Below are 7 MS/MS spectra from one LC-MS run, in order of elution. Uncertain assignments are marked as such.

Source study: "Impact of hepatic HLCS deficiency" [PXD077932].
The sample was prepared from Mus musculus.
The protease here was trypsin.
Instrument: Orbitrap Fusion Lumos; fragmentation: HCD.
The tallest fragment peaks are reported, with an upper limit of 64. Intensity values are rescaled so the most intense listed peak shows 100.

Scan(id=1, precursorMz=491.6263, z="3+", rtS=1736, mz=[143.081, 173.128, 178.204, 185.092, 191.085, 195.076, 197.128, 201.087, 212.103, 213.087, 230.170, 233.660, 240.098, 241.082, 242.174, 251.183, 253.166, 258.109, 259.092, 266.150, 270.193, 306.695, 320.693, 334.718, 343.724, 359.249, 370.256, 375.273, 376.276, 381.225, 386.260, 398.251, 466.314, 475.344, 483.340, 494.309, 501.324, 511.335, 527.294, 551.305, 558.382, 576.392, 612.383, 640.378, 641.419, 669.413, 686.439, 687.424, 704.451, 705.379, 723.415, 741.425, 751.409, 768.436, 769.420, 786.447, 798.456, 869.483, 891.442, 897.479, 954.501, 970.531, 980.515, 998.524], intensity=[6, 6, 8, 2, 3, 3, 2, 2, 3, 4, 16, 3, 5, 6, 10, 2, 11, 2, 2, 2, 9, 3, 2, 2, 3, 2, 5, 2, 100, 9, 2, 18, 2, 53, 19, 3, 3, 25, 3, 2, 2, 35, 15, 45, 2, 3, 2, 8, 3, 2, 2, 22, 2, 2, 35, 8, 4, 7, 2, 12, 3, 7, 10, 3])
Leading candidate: LRQIEEQTVK(+229.16) (99%)
Mods: a TMT 6/10/11-plex tag on K10
Protein match: Radixin (Rdx, P26043)
Protein positions: 351-360
Observed mass: 1471.857 Da
Order not fixed by the main ion series: L1-R2
Annotation: 230.170 is intact tag, 240.098 is internal EQ-18, 241.082 is internal EE-18, 253.166 is b2-17, 258.109 is internal EQ, 259.092 is internal EE, 270.193 is b2, 320.693 is b5^2, 343.724 is y4-18^2, 359.249 is y1-17, 370.256 is a3, 376.276 is y1, 381.225 is b3-17, 398.251 is b3, 475.344 is y2, 483.340 is a4, 494.309 is b4-17, 511.335 is b4, 527.294 is internal RQIE, 558.382 is y3-18, 576.392 is y3, 612.383 is a5, 640.378 is b5, 686.439 is y4-18, 687.424 is y4-17, 704.451 is y4, 741.425 is a6, 751.409 is b6-18, 769.420 is b6, 869.483 is a7, 897.479 is b7, 970.531 is a8, 980.515 is b8-18, 998.524 is b8

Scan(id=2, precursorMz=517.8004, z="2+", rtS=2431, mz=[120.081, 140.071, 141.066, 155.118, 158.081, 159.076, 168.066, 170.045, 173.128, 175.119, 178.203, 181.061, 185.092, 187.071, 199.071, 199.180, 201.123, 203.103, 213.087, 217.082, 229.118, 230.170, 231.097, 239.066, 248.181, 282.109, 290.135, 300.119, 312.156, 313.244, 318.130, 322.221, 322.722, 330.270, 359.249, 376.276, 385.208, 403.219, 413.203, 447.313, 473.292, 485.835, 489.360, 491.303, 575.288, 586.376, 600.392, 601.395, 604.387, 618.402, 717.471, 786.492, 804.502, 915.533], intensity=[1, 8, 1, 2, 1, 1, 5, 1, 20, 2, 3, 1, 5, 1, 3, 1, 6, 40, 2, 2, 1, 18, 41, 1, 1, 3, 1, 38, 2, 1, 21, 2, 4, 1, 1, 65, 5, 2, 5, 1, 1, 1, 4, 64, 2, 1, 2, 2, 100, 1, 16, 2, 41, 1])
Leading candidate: TESILDK(+229.16) (99%)
Mods: a TMT 6/10/11-plex tag on K7
Protein match: Ataxin-2-like protein (Atxn2l, Q7TQH0)
Protein positions: 603-609
Observed mass: 1033.586 Da
Order not fixed by the main ion series: T1-E2
Annotation: 173.128 is internal SI-28, 199.071 is internal ES-18, 201.123 is internal SI, 203.103 is a2, 213.087 is b2-18, 217.082 is internal ES, 229.118 is internal LD, 230.170 is intact tag, 231.097 is b2, 290.135 is a3, 300.119 is b3-18, 318.130 is b3, 359.249 is y1-17, 376.276 is y1, 413.203 is b4-18, 473.292 is y2-18, 491.303 is y2, 586.376 is y3-18, 604.387 is y3, 717.471 is y4, 786.492 is y5-18, 804.502 is y5, 915.533 is y6-18

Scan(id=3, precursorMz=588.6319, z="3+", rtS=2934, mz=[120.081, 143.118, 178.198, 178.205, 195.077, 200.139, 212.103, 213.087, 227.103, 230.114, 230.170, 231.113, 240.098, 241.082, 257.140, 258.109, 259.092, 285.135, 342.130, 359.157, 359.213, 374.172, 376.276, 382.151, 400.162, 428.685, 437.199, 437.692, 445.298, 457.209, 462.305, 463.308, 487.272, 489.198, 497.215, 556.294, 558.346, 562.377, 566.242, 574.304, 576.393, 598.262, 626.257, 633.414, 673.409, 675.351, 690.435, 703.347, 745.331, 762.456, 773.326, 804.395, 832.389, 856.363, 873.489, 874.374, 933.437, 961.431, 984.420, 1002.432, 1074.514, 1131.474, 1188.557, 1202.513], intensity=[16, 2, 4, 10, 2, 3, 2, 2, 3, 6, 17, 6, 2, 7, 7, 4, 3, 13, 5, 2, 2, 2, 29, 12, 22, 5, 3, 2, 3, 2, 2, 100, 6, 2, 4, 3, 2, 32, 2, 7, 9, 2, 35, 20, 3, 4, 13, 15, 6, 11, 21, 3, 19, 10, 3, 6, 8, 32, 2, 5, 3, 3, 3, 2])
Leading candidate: HFDPEFTQEAVSK(+229.16) (99%)
Mods: a TMT 6/10/11-plex tag on K13
Protein match: Serine/threonine-protein kinase Sgk2 (Sgk2, Q9QZS5)
Protein positions: 321-333
Observed mass: 1762.874 Da
Order not fixed by the main ion series: H1-F2
Annotation: 120.081 is imm. F, 212.103 is internal TQ-18, 213.087 is internal DP, 227.103 is internal PE, 230.114 is internal TQ, 230.170 is intact tag, 240.098 is internal QE-18, 257.140 is a2, 258.109 is internal QE, 285.135 is b2, 342.130 is internal DPE, 359.157 is internal TQE, 374.172 is internal PEF, 376.276 is y1, 382.151 is b3-18, 400.162 is b3, 428.685 is b7-18^2, 437.692 is b7^2, 445.298 is y2-18, 463.308 is y2, 489.198 is internal FDPE, 497.215 is b4, 562.377 is y3, 566.242 is b9^2, 598.262 is a5, 626.257 is b5, 633.414 is y4, 745.331 is a6, 762.456 is y5, 773.326 is b6, 856.363 is b7-18, 873.489 is y6-17, 874.374 is b7, 984.420 is b8-18, 1002.432 is b8, 1131.474 is b9, 1202.513 is b10

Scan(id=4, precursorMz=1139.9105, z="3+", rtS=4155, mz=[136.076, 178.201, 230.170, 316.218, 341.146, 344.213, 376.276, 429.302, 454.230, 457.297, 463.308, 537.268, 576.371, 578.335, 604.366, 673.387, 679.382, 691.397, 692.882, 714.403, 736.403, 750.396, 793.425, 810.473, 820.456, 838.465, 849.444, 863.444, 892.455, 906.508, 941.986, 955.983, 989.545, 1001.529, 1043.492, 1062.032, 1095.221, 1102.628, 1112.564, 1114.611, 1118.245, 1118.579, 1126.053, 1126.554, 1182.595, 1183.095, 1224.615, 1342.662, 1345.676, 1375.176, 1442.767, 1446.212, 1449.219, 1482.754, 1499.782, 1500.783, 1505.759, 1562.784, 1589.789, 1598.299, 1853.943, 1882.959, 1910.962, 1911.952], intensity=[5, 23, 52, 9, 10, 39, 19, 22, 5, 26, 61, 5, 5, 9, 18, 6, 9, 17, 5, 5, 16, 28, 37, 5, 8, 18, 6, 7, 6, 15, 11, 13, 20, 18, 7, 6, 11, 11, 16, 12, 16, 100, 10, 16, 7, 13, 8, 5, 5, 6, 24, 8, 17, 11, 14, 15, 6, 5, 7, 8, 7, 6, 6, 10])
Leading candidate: (+229.16)-NIFSFYLNRDPEGQPGGELM(+15.99)LGGTDSK(+229.16) selected as M+1 (90%)
Mods: a TMT 6/10/11-plex tag on the N-terminus, oxidation on M20 and a TMT 6/10/11-plex tag on K27
Observed mass: 3416.710 Da (M+1 peak)
Order not fixed by the main ion series: N8-R9, P11-E12, G13-Q14, P15-E18
Annotation: 136.076 is imm. Y, 230.170 is intact tag, 316.218 is a1, 341.146 is internal PGGE, 344.213 is b1, 376.276 is y1, 429.302 is a2, 454.230 is internal PGGEL, 457.297 is b2, 463.308 is y2, 576.371 is a3, 578.335 is y3, 604.366 is b3, 673.387 is b4-18, 679.382 is y4, 691.397 is b4, 692.882 is b9^2, 736.403 is y5, 750.396 is b10^2, 793.425 is y6, 810.473 is a5, 820.456 is b5-18, 838.465 is b5, 863.444 is b12^2, 906.508 is y7, 955.983 is b14^2, 989.545 is y8-64, 1001.529 is b6, 1102.628 is y9-64, 1114.611 is b7, 1118.245 is p-64^3, 1118.579 is p-64^3+i, 1126.053 is b18^2, 1126.554 is b18^2+i, 1182.595 is b19^2, 1183.095 is b19^2+i, 1442.767 is y13-64, 1482.754 is b10-17, 1499.782 is b10, 1500.783 is b10+i, 1853.943 is y17-64, 1882.959 is a14, 1910.962 is b14, 1911.952 is b14+i

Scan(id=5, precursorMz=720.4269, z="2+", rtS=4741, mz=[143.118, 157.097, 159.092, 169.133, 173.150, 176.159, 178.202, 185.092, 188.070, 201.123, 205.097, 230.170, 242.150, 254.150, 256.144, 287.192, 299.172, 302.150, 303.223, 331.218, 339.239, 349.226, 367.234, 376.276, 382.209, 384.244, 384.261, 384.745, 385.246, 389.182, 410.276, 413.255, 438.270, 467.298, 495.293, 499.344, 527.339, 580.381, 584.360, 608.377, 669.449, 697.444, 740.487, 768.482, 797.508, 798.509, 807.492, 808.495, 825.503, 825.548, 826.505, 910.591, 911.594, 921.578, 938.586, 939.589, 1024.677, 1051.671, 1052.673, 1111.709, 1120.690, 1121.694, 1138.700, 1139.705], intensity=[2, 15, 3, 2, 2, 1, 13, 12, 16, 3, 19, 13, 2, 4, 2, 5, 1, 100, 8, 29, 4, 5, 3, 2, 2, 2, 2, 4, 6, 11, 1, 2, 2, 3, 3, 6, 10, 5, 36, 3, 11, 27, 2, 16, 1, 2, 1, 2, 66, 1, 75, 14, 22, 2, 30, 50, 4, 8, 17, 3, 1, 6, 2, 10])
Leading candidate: (+229.16)-TPVGIAGLISPW (99%)
Mods: a TMT 6/10/11-plex tag on the N-terminus
Protein match: 2-aminomuconic semialdehyde dehydrogenase (Aldh8a1, Q8BH00)
Protein positions: 143-154
Observed mass: 1438.839 Da
Order not fixed by the main ion series: P2-V3
Annotation: 157.097 is internal VG, 159.092 is imm. W, 185.092 is internal SP, 201.123 is internal IS, 205.097 is y1, 230.170 is intact tag, 242.150 is internal GIA, 254.150 is internal PVG, 299.172 is internal GIAG, 302.150 is y2, 303.223 is a1, 331.218 is b1, 367.234 is internal PVGI, 389.182 is y3, 438.270 is internal PVGIA, 495.293 is internal PVGIAG, 499.344 is a3, 527.339 is b3, 584.360 is b4, 669.449 is a5, 697.444 is b5, 740.487 is a6, 768.482 is b6, 797.508 is a7, 807.492 is b7-18, 825.503 is b7, 910.591 is a8, 938.586 is b8, 1051.671 is b9, 1120.690 is b10-18, 1138.700 is b10

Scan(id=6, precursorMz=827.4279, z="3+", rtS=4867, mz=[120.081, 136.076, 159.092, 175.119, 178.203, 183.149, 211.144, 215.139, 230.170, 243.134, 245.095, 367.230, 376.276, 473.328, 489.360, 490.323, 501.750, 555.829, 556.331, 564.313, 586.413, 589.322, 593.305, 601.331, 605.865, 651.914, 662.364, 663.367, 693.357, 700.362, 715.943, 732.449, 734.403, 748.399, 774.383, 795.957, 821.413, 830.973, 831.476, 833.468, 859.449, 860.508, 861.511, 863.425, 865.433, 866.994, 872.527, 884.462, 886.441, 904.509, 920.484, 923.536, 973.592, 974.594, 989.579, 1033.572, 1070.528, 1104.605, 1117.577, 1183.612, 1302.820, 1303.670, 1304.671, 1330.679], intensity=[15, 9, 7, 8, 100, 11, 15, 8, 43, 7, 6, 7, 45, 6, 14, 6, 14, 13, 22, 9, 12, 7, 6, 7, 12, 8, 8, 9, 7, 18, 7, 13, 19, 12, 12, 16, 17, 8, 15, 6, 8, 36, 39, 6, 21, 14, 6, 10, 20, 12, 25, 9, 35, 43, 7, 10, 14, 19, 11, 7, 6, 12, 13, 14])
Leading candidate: (+229.16)-HEFGWIIPM(+15.99)FLDFPLSER selected as M+1 (80%); anything else (20%)
Observed mass: 2479.262 Da (M+1 peak)
Annotation: 120.081 is imm. F, 159.092 is imm. W, 175.119 is y1, 230.170 is intact tag, 367.230 is b1, 601.331 is y5, 700.362 is b4, 748.399 is y6, 821.413 is p-17^3, 863.425 is y7, 886.441 is b5, 1303.670 is y11-64, 1304.671 is y11-64+i

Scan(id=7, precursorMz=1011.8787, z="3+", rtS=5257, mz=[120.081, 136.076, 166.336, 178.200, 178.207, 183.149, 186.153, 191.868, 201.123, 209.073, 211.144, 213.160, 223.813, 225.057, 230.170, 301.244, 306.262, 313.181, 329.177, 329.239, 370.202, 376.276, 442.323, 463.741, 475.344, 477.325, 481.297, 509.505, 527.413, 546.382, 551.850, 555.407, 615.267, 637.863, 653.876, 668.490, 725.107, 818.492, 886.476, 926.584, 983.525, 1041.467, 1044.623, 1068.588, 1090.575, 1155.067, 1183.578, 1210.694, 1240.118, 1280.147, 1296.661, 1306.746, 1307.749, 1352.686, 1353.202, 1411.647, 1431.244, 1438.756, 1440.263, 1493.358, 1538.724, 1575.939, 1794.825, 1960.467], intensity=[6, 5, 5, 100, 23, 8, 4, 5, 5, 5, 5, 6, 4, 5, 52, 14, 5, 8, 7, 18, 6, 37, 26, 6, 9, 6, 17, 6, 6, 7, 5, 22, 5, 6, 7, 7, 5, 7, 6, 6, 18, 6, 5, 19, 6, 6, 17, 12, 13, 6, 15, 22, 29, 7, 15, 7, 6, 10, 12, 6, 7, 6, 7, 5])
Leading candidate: (+229.16)-VLILGSGGLSIGQAGEFDYSGSQAVK(+229.16) with a sodium ion in place of a proton (+21.982 Da) (unlocalised) (90%)
Protein match: Carbamoyl-phosphate synthase [ammonia], mitochondrial (Cps1, Q8C196)
Protein positions: 425-450
Observed mass: 3032.614 Da
Annotation: 120.081 is imm. F, 136.076 is imm. Y, 230.170 is intact tag, 301.244 is a1, 329.239 is b1, 376.276 is y1, 442.323 is b2, 475.344 is y2, 527.413 is a3, 546.382 is y3, 555.407 is b3, 668.490 is b4, 818.492 is y6, 926.584 is b8, 1068.588 is y8, 1155.067 is y21^2, 1183.578 is y22^2, 1240.118 is y23^2, 1296.661 is y24^2, 1353.202 is y25^2, 1538.724 is y12